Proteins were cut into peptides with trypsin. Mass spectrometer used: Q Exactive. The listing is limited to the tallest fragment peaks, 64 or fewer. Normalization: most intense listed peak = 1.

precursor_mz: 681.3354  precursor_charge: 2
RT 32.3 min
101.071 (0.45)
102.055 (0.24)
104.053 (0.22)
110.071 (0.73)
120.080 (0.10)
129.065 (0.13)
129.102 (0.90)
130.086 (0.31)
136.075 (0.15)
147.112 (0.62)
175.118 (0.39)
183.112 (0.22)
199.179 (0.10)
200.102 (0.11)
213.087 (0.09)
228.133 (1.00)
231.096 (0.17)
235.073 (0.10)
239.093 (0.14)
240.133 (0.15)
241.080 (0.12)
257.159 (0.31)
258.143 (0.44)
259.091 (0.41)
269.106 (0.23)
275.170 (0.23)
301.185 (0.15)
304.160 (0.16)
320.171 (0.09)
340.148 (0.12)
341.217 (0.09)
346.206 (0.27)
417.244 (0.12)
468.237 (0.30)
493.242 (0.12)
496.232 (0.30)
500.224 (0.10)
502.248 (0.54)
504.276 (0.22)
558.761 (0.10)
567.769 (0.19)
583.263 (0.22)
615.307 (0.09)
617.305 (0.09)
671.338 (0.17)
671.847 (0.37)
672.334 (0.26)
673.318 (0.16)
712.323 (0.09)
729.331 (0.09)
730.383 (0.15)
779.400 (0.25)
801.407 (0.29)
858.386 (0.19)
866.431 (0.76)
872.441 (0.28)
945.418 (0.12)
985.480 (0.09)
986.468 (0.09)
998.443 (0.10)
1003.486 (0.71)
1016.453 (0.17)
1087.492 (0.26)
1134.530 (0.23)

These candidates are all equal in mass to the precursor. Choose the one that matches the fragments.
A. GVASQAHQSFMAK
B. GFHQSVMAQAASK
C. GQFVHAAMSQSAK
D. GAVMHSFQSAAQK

Answer: D

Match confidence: 99%
Peak identities: 101.071 a2; 104.053 Imm-M; 110.071 Imm-H; 120.080 Imm-F; 129.065 b2; 129.102 y1-18; 130.086 y1-17; 147.112 y1; 200.102 internal-AQ; 228.133 b3; 257.159 y2-18; 258.143 y2-17; 269.106 internal-MH; 275.170 y2; 346.206 y3; 417.244 y4; 468.237 a5; 493.242 y9-18^2+; 496.232 b5; 500.224 b10-17^2+; 502.248 y9^2+; 504.276 y5; 558.761 y10-18^2+; 567.769 y10^2+; 583.263 b6; 615.307 y6-17; 617.305 y11^2+; 712.323 b7-18; 779.400 y7; 858.386 b8; 866.431 y8; 945.418 b9; 985.480 y9-18; 986.468 y9-17; 998.443 b10-18; 1003.486 y9; 1016.453 b10; 1087.492 b11; 1134.530 y10